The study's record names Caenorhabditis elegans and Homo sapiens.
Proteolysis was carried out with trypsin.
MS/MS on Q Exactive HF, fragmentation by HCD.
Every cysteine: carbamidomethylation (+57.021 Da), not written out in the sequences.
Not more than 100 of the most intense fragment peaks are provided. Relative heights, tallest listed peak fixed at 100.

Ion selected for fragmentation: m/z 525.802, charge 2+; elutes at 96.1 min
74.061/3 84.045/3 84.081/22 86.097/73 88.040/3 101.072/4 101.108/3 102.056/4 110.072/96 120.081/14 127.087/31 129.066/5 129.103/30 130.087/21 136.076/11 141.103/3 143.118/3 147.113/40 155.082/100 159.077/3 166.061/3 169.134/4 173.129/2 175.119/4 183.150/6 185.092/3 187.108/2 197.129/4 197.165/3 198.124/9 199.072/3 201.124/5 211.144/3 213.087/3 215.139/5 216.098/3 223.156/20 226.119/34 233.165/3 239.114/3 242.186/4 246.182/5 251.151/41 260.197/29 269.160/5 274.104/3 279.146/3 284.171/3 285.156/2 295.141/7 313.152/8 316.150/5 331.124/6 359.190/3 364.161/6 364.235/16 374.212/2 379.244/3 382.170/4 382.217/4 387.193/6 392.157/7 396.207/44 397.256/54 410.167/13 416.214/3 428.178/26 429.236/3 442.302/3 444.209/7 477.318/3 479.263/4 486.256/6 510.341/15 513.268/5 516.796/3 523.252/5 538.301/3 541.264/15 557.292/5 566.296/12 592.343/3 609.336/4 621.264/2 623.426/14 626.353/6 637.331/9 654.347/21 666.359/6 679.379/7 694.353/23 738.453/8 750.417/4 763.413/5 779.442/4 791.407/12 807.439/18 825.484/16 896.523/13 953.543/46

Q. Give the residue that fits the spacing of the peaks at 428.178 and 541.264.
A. A difference of 113.086 is observed; it matches leucine or isoleucine (L/I), residue mass 113.084.

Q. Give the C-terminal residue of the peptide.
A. Residue: lysine (K).

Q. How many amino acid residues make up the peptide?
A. 10 residues in total.

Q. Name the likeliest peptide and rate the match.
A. PGASDIIHIK, probability 99%

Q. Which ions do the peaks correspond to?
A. 84.081 = imm K-NH3, 86.097 = imm L/I, 88.040 = imm D, 101.072 = internal-GA-CO, 101.108 = imm K, 110.072 = imm H, 127.087 = a2, 129.066 = internal-GA, 129.103 = y1-H2O, 130.087 = y1-NH3, 147.113 = y1, 155.082 = b2, 159.077 = internal-AS, 198.124 = a3, 216.098 = internal-GAS, 223.156 = internal-IH-CO, 226.119 = b3, 242.186 = y2-H2O, 251.151 = internal-IH, 260.197 = y2, 274.104 = internal-ASD, 285.156 = a4, 295.141 = b4-H2O, 313.152 = b4, 316.150 = internal-SDI, 331.124 = internal-GASD, 364.235 = internal-IIH, 379.244 = y3-H2O, 396.207 = b8(2+), 397.256 = y3, 410.167 = b5-H2O, 428.178 = b5, 429.236 = internal-SDII, 477.318 = internal-IIHI, 479.263 = internal-DIIH, 510.341 = y4, 513.268 = a6, 516.796 = parent-H2O(2+), 523.252 = b6-H2O, 541.264 = b6, 623.426 = y5, 626.353 = a7, 654.347 = b7, 738.453 = y6, 763.413 = a8, 791.407 = b8, 825.484 = y7, 896.523 = y8, 953.543 = y9

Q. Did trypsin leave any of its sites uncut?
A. None.

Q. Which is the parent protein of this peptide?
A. Small ribosomal subunit protein eS4 (rps-4, Q9N3X2, Caenorhabditis elegans), residues 201 to 210.